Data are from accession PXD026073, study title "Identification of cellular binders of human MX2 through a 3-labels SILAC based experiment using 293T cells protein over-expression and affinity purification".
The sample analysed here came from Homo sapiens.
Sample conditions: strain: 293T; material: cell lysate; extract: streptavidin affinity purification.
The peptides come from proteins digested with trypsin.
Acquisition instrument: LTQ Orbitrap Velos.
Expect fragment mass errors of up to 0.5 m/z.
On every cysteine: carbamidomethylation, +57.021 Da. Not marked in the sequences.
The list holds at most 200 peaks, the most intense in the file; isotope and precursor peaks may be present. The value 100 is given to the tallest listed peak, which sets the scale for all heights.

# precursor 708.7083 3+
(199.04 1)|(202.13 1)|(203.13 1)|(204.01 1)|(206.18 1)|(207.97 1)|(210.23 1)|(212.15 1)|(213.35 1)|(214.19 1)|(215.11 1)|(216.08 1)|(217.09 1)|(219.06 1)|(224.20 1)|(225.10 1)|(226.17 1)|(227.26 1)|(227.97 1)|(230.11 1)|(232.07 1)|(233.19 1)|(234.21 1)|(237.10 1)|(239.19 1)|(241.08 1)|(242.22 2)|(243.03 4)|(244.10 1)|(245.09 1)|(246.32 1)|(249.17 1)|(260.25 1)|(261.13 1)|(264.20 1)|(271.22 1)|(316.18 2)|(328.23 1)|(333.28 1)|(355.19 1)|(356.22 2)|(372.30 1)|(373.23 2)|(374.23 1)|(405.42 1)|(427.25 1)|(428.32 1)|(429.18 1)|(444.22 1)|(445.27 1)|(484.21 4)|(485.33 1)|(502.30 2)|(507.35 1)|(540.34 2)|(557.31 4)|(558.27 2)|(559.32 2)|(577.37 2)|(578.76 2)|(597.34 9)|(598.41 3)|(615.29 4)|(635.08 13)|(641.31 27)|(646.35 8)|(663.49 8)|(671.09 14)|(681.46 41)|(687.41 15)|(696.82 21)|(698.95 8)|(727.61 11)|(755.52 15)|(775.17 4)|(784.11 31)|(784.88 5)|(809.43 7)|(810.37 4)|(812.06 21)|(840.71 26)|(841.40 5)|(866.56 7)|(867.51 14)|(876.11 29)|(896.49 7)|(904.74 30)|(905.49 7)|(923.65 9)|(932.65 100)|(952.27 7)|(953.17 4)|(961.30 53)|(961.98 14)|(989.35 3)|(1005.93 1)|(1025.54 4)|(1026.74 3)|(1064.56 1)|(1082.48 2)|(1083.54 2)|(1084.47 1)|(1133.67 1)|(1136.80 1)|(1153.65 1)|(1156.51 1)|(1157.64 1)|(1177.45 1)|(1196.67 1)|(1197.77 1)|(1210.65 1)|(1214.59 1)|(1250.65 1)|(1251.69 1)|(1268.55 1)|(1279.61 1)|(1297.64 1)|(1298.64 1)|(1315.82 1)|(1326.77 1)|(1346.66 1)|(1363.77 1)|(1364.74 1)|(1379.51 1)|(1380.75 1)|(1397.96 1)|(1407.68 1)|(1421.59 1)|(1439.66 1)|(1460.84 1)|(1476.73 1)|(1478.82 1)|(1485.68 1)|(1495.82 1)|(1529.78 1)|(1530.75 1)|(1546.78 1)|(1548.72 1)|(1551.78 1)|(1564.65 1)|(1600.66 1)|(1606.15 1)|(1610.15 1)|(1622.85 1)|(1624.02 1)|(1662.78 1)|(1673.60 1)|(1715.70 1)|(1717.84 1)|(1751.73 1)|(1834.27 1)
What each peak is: 242.22 is y2-H2O, 484.21 is b4-H2O, 485.33 is b4-H2O 13C, 577.37 is y9 2+, 597.34 is b5-H2O, 598.41 is b5-H2O 13C, 615.29 is b5, 635.08 is y10 2+, 646.35 is y5, 671.09 is y16 3+, 698.95 is y11 2+, 755.52 is y12 2+, 809.43 is y6, 810.37 is y6 13C, 812.06 is y13 2+, 876.11 is y14 2+, 923.65 is y15-H2O 2+, 932.65 is y15 2+, 989.35 is b16 2+, 1025.54 is y8
Candidate: [+42.0106]-AM[+15.9949]LQLLQDKDTYSWLLK
Assignment confidence: 75%
Also possible: other (prob. 25%)
Neutral mass: 2123.103 Da